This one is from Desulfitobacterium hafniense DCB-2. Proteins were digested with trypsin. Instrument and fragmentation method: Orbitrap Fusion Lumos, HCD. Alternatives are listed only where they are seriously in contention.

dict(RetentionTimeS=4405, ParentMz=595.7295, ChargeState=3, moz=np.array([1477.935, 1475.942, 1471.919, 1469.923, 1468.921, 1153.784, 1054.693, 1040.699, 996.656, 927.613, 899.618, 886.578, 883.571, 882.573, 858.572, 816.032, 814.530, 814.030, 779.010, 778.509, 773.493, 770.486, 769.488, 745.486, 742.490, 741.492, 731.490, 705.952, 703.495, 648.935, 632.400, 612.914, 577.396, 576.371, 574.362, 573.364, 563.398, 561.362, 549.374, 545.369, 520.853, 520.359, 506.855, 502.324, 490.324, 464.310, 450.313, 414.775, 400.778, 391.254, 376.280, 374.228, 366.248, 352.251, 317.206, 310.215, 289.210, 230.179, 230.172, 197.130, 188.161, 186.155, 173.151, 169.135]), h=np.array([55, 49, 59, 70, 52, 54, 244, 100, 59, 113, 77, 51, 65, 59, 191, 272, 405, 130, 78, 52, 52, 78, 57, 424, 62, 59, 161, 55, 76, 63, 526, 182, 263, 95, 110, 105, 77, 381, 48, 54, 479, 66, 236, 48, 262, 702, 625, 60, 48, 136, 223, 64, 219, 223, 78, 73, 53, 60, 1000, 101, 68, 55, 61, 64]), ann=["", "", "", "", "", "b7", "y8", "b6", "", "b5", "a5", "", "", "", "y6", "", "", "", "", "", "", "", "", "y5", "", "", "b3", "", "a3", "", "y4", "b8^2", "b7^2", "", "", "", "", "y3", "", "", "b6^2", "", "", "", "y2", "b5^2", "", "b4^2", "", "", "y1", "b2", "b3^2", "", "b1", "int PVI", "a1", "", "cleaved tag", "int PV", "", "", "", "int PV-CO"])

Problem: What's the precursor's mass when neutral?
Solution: Computed: 1784.167 Da. Method: (m/z − 1.00728) × 3.

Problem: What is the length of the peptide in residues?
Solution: Length: 11 residues.

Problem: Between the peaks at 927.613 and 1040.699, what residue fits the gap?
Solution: Between the peaks lies a gap of 113.086, matching leucine or isoleucine (L/I), for which the residue mass is 113.084.

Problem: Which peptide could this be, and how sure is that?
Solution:
1. [+229.1629]-SGK[+229.1629]PVILAANK[+229.1629] - high